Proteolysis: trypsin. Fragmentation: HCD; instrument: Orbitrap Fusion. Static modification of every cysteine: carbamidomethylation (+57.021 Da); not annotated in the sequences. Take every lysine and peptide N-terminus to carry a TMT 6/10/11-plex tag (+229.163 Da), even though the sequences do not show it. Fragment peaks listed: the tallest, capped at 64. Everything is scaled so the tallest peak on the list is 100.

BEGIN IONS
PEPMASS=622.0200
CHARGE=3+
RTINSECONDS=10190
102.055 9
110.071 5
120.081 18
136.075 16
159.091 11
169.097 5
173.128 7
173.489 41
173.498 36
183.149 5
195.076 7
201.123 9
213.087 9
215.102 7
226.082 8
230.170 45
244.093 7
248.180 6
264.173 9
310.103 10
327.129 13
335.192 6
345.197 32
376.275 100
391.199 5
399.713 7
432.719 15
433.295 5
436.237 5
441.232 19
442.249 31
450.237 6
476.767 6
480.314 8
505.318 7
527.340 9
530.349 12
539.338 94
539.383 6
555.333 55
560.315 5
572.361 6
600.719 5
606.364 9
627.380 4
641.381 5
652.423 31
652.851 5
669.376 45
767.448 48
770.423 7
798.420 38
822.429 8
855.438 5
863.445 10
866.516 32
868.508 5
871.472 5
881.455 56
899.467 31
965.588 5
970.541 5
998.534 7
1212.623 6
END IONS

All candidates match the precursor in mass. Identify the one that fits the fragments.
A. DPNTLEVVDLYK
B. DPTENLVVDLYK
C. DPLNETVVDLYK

DPLNETVVDLYK, labeled C. Counting the matched b and y ions gives 12 for A, 11 for B and 14 for C.

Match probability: 99%
Marked peaks:
imm. E: 102.055
imm. Y: 136.075
internal TV-CO: 173.128
internal TV: 201.123
internal VD: 215.102
internal NE-H2O: 226.082
cleaved tag: 230.170
internal NE: 244.093
b1+: 345.197
y1+: 376.275
b2+: 442.249
a3+: 527.340
y2+: 539.338
b3+: 555.333
a4+: 641.381
y3+: 652.423
b4+: 669.376
y4+: 767.448
a5+: 770.423
b5+: 798.420
y5+: 866.516
a6+: 871.472
b6-H2O+: 881.455
b6+: 899.467
y6+: 965.588
a7+: 970.541
b7+: 998.534
b9+: 1212.623